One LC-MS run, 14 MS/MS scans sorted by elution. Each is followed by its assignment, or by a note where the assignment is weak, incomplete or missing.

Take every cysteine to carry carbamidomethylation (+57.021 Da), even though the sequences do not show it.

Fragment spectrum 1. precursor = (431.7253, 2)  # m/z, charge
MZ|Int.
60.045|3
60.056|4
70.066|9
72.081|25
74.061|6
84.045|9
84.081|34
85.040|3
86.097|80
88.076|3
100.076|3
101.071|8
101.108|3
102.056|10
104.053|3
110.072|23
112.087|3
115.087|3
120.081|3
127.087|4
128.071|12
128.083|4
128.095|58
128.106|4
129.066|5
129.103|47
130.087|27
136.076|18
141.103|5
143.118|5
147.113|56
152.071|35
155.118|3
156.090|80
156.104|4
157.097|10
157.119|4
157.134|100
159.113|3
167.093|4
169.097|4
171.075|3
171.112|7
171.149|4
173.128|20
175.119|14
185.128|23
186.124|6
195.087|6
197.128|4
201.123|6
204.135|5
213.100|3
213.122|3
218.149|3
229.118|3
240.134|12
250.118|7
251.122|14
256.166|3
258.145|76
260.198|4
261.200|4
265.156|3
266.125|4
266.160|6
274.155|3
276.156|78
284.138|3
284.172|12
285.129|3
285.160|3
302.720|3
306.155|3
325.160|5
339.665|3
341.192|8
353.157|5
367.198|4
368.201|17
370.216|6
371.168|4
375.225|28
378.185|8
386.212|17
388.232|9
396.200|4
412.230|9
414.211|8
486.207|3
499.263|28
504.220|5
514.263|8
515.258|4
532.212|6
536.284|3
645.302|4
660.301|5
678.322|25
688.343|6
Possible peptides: no confident match

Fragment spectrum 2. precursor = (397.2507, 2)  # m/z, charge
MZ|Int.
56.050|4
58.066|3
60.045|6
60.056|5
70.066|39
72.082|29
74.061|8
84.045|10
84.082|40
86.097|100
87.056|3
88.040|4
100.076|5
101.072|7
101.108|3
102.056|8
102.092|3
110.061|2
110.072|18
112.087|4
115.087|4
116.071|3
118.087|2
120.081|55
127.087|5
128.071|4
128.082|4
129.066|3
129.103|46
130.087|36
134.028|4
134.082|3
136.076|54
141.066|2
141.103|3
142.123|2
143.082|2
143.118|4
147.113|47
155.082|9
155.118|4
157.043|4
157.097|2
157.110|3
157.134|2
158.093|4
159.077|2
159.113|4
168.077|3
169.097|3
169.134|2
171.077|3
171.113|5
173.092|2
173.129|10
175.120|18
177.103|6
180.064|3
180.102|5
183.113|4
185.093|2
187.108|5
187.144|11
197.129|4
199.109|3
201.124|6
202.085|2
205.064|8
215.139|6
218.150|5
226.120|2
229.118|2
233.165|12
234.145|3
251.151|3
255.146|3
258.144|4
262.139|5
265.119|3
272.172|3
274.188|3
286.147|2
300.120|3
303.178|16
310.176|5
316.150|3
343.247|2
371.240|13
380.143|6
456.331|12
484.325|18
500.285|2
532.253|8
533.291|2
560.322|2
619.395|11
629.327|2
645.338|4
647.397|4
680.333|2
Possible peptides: unknown

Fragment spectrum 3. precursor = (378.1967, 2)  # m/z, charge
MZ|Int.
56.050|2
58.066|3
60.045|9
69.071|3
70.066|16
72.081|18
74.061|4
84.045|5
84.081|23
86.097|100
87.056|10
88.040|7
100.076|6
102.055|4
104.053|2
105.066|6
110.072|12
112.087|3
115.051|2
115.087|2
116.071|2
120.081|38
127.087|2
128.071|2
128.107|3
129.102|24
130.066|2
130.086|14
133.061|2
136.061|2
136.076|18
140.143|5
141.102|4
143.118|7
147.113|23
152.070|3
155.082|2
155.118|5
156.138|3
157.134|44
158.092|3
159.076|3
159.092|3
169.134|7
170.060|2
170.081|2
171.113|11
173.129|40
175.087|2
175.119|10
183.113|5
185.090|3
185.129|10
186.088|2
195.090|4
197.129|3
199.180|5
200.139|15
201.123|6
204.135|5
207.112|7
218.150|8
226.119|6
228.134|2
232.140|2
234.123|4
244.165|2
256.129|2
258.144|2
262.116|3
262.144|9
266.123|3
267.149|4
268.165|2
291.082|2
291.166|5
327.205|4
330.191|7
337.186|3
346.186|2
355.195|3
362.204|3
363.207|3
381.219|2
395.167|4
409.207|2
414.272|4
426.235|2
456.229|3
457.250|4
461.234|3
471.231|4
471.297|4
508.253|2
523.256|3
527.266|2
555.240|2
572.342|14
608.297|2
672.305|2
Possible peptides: no confident match

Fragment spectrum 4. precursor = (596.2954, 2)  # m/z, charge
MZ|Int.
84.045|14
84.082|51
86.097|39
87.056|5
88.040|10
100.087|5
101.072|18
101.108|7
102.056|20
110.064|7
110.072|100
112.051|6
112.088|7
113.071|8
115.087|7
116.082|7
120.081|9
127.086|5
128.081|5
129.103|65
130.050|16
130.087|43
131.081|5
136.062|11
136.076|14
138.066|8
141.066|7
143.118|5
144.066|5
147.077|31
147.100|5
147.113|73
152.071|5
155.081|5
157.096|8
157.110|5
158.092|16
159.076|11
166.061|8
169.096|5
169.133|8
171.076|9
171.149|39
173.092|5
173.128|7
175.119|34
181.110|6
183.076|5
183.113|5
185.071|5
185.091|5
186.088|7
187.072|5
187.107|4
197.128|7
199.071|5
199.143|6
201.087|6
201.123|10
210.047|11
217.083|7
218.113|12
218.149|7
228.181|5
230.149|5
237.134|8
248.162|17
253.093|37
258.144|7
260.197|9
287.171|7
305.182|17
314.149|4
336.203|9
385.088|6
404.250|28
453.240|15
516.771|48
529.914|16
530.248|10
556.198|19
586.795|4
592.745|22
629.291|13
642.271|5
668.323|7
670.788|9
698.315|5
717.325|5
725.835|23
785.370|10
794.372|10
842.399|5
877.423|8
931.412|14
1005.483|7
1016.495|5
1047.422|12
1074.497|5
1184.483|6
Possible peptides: unassigned

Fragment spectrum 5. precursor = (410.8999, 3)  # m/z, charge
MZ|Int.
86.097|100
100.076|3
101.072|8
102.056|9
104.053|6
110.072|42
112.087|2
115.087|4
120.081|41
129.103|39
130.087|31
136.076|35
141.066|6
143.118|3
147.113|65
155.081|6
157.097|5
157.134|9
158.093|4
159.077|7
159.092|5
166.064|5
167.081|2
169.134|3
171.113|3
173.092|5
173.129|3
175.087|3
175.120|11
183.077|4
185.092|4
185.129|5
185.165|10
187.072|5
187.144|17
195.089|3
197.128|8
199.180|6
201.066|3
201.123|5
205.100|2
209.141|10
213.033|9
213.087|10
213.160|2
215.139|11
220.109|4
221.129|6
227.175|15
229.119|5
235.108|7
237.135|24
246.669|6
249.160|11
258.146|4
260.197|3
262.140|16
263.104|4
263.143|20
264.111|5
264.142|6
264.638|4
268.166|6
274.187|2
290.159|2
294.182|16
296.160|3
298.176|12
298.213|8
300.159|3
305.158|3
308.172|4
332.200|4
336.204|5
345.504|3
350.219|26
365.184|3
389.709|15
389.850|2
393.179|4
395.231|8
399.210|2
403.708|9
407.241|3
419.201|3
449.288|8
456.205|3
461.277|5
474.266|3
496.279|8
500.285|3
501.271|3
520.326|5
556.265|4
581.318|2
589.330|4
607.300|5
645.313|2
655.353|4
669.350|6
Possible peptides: {"LVHVASQTTFK": 0.95}
Modified residues: none | Mass error: +0.9 ppm | Bonds covered: 8 of 10 | Protein match: U3 small nucleolar RNA-associated protein 18 homolog (B0280.9, P42000) | Protein positions: 375-385 | Order not shown by the fragments: L1-V2, S6-Q7
Identified fragments: 86.097 imm. L/I, 147.113 y1, 110.072 imm. H, 120.081 imm. F, 129.103 y1-H2O, 130.087 y1-NH3, 350.219 b3, 294.182 y2, 185.165 a2, 449.288 b4, 496.279 y4, 395.231 y3, 101.072 imm. Q, 336.204 internal VHV, 520.326 b5, 258.146 internal VAS, 308.172 internal HVA, 407.241 internal VHVA, 213.160 b2

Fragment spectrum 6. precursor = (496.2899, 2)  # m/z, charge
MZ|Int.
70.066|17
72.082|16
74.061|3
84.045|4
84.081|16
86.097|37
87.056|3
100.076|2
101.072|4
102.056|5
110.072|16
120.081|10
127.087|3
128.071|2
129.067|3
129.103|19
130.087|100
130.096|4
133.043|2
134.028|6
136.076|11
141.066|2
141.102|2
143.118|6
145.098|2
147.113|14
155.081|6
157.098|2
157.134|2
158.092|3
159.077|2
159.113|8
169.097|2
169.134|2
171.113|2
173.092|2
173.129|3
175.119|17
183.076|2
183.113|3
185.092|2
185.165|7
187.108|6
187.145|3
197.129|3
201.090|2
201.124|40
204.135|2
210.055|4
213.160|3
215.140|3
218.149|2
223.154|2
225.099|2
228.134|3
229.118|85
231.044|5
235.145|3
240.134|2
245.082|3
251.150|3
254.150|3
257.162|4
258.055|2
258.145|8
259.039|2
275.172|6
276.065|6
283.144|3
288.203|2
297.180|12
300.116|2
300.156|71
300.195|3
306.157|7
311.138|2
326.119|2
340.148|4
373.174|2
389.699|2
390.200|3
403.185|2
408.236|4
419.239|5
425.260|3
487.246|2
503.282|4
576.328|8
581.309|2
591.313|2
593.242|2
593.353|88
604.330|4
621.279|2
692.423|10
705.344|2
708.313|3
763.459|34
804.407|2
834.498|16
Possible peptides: no peptide assigned

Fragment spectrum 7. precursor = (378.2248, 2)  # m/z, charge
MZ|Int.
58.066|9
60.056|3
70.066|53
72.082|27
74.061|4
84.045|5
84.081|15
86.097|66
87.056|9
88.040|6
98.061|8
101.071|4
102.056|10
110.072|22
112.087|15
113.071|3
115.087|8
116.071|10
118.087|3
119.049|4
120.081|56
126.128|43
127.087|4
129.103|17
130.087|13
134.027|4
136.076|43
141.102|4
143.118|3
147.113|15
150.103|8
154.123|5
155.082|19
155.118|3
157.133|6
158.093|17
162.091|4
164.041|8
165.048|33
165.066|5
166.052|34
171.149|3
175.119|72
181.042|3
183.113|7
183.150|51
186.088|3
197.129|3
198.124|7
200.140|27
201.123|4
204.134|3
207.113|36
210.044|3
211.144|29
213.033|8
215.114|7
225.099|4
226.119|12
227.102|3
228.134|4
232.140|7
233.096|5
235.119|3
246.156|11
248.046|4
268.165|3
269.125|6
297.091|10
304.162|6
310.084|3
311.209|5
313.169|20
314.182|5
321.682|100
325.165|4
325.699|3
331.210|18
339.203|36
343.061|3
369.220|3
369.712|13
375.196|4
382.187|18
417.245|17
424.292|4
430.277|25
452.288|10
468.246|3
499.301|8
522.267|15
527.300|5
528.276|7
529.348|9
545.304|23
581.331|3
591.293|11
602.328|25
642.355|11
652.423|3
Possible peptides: no reliable match

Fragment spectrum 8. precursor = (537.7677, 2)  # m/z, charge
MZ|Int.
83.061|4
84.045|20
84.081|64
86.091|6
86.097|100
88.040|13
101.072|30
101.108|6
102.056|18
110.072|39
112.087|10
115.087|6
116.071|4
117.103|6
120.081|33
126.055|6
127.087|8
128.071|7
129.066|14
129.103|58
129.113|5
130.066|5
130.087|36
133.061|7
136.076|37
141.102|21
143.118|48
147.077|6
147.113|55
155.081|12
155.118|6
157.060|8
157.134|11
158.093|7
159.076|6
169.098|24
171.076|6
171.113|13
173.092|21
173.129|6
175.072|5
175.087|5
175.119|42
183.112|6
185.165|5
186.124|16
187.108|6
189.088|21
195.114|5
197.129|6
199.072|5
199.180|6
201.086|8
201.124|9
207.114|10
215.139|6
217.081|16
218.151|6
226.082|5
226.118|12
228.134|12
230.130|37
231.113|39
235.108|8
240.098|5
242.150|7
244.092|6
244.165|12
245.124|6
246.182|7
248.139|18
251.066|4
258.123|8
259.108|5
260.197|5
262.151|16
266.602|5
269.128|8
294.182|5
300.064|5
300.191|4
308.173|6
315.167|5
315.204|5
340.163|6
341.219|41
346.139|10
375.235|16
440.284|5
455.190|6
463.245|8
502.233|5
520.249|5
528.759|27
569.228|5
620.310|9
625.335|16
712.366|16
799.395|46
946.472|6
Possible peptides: {"QFSSSYLSR": 0.95}
Modified residues: none | Mass error: +6.2 ppm | Bonds covered: 7 of 8 | Protein match: Keratin, type I cytoskeletal 9 (KRT9, P35527) | Protein positions: 5-13 | Order not shown by the fragments: S5-Y6
Identified fragments: 86.097 imm. L/I, 799.395 y7, 175.119 y1, 136.076 imm. Y, 120.081 imm. F, 101.072 a1, 528.759 precursor-H2O++, 84.045 imm. Q-NH3, 248.139 a2, 712.366 y6, 262.151 y2, 375.235 y3, 625.335 y5, 112.087 imm. R-NH3, 346.139 b3-NH3, 258.123 b2-H2O, 158.093 y1-NH3, 946.472 y8, 245.124 y2-NH3, 259.108 b2-NH3, 129.113 imm. R

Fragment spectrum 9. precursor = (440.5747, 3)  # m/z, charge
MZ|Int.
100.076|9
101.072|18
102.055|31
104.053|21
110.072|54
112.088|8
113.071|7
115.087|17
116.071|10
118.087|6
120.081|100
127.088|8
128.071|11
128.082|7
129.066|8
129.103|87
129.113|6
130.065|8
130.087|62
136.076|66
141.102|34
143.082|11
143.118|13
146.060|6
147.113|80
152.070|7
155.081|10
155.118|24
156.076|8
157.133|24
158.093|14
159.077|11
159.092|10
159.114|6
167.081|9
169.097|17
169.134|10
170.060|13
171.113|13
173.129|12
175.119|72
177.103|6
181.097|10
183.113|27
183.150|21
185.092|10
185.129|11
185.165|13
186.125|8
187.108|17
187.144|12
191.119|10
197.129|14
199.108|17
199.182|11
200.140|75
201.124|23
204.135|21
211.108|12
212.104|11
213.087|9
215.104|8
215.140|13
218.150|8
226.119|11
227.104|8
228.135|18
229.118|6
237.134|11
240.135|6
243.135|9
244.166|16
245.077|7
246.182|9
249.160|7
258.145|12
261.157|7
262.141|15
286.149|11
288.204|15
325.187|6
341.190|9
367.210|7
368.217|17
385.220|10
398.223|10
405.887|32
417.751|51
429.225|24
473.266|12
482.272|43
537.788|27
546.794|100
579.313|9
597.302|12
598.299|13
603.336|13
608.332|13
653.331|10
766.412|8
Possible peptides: {"NIEEVRQYIR": 0.98}
Modified residues: none | Mass error: +2.2 ppm | Bonds covered: 7 of 9 | Protein match: T-complex protein 1 subunit theta (cct-8, Q9N358) | Protein positions: 155-164 | Order not shown by the fragments: R6-Y8
Identified fragments: 546.794 y8++, 200.140 a2, 175.119 y1, 136.076 imm. Y, 417.751 y6++, 482.272 y7++, 102.055 imm. E, 537.788 y8-H2O++, 228.135 b2, 101.072 imm. Q, 368.217 y5++, 288.204 y2, 158.093 y1-NH3, 603.336 y9++, 473.266 y7-H2O++, 211.108 b2-NH3, 385.220 internal EVR, 112.088 imm. R-NH3, 367.210 internal EVR-H2O, 129.113 imm. R

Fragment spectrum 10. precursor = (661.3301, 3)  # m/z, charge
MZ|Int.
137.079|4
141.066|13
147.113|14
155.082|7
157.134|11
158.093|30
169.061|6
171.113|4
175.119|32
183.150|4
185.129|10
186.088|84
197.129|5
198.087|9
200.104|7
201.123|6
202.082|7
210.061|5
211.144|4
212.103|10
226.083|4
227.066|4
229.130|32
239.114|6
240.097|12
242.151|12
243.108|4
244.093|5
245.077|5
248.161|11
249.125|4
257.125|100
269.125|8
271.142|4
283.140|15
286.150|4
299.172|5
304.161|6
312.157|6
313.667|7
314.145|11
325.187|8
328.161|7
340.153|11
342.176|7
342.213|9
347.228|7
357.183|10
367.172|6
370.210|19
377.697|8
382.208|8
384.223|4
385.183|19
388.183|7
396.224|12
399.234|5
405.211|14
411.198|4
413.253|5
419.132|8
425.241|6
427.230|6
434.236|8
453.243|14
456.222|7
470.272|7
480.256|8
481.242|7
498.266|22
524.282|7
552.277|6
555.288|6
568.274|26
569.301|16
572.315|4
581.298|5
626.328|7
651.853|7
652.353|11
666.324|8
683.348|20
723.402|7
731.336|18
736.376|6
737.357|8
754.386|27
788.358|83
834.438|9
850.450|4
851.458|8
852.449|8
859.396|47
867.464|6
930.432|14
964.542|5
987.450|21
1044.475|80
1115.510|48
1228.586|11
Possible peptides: unknown

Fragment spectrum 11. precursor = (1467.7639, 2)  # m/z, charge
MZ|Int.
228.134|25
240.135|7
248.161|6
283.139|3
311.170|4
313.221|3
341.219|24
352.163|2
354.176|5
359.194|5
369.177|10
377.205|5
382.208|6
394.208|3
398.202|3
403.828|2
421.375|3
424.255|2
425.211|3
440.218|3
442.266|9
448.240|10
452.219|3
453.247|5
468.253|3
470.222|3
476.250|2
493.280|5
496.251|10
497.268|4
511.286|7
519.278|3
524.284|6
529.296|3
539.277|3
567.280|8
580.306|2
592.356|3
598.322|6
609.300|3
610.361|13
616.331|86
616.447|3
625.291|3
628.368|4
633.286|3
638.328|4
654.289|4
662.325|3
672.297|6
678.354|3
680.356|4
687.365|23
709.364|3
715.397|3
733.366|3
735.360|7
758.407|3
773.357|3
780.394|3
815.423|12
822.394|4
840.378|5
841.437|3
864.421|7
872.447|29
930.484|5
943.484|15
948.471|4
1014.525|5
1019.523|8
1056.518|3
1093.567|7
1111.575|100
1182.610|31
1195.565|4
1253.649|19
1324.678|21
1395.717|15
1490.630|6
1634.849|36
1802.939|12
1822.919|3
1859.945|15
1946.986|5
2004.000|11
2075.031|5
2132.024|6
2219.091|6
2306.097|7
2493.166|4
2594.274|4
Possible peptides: not identified

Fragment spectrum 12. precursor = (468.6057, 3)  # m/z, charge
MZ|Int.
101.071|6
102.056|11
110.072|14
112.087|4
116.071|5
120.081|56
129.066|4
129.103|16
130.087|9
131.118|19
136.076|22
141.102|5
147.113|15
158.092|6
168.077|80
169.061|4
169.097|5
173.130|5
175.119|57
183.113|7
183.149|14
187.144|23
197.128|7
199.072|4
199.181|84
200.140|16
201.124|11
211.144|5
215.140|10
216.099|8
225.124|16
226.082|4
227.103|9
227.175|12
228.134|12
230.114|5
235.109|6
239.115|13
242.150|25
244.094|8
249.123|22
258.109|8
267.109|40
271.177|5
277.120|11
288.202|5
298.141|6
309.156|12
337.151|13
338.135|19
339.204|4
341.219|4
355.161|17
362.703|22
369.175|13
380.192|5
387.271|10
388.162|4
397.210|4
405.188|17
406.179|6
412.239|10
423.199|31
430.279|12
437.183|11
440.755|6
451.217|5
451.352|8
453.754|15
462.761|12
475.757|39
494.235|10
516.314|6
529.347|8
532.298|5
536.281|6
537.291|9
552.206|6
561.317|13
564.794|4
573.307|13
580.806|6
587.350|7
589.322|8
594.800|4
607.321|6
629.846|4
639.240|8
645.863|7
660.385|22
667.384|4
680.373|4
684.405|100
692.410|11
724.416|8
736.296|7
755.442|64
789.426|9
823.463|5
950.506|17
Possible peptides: {"AKYKGTPEAAVLR": 0.75}
Identified fragments: 755.442 y7, 175.119 y1, 136.076 imm. Y, 200.140 b2, 102.056 imm. E, 387.271 y3, 529.347 y5, 183.113 b2-NH3, 158.092 y1-NH3, 288.202 y2, 271.177 y2-NH3, 112.087 imm. R-NH3

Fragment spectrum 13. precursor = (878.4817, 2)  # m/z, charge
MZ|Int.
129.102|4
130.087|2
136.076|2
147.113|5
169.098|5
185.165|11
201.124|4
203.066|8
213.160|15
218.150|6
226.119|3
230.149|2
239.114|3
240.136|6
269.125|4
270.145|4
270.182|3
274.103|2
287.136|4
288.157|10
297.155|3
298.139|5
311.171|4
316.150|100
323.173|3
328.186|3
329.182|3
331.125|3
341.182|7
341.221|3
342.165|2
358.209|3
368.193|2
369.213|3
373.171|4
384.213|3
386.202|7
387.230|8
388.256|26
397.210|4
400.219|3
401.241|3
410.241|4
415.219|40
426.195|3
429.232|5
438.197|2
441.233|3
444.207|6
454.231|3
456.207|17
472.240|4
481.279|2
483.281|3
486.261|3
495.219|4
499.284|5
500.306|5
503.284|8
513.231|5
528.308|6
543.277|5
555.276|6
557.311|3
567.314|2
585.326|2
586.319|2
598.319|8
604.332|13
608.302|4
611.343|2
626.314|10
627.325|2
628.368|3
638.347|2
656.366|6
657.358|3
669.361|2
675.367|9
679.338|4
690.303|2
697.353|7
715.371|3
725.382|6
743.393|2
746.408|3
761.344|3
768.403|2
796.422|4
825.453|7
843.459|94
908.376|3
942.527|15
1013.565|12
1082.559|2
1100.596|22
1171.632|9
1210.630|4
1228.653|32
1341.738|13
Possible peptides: no peptide assigned

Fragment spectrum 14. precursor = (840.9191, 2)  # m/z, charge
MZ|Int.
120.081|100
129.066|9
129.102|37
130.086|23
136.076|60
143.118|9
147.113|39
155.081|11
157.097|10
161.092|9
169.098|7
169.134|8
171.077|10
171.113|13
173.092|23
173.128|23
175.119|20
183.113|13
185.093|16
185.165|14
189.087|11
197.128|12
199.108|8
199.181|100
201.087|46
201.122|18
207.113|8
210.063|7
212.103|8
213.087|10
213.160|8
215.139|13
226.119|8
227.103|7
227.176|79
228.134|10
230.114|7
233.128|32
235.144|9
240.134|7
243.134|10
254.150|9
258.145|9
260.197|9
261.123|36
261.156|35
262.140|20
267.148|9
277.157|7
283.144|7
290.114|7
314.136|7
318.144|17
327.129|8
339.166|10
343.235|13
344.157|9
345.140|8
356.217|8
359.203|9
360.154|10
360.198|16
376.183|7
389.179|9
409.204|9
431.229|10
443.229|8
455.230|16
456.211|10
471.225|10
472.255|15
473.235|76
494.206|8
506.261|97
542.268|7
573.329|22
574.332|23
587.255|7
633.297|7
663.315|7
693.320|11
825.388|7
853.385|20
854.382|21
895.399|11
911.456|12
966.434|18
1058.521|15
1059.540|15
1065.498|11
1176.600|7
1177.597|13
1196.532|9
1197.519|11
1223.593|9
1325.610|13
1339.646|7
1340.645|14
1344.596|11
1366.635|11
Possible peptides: no reliable match

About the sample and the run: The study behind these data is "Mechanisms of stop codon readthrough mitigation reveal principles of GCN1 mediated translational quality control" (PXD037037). Organisms in this study: Caenorhabditis elegans and Homo sapiens. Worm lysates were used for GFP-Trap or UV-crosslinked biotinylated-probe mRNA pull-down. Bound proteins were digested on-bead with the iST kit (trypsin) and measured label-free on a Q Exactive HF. Peptides were produced with trypsin as the protease. Measured on Q Exactive HF (HCD).